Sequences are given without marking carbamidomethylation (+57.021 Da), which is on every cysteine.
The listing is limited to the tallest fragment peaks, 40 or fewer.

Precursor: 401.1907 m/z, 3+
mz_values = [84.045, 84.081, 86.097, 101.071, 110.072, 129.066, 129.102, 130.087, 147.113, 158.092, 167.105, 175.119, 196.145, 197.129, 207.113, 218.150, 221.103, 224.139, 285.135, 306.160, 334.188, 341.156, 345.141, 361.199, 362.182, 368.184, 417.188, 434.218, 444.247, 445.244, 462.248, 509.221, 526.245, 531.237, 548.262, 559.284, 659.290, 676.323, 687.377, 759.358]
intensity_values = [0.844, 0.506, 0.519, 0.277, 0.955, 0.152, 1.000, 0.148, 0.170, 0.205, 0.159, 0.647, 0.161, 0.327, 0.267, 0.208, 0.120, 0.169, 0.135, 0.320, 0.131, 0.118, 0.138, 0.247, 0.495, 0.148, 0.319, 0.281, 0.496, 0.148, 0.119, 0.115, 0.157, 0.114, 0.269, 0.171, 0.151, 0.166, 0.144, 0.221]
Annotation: 175.119 = y1 +R | 306.160 = y2 +M | 434.218 = y3 +Q | 548.262 = y4 +N | 676.323 = y5 +Q | 526.245 = b4 | 158.092 = y1-NH3 | 417.188 = y3-NH3 | 531.237 = y4-NH3 | 659.290 = y5-NH3 | 759.358 = y6-CH4SO | 224.139 = b2-H2O | 361.199 = b3-H2O | 362.182 = b3-NH3 | 462.248 = b4-CH4SO | 509.221 = b4-NH3 | 101.071 = a1 | 84.045 = imm Q-NH3 | 86.097 = imm L/I | 110.072 = imm H
Best match: QIHM[+15.9949]QNQMR
Estimated confidence: 99%
Other contenders: none
Formula: C47H80N18O15S2
Calculated monoisotopic mass: 1200.5492 Da
Matched intensity: 58%
Cleavages seen: 5 of 8
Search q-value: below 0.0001
From protein: Plasminogen receptor (KT) (MEDL_8679, A0A8S3QFW2)
Position in protein: 31-39
Neutral mass: 1200.550 Da
Residues whose order the peaks leave open: Q1-M4

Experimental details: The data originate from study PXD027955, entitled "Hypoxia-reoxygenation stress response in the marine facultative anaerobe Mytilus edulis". The sample is from Mytilus edulis. Conditions of this sample: material: digestive gland mitochondria; extract: phosphoprotein enrichment; treatment: normoxic control. The sample was digested using trypsin. Data acquired on Q Exactive.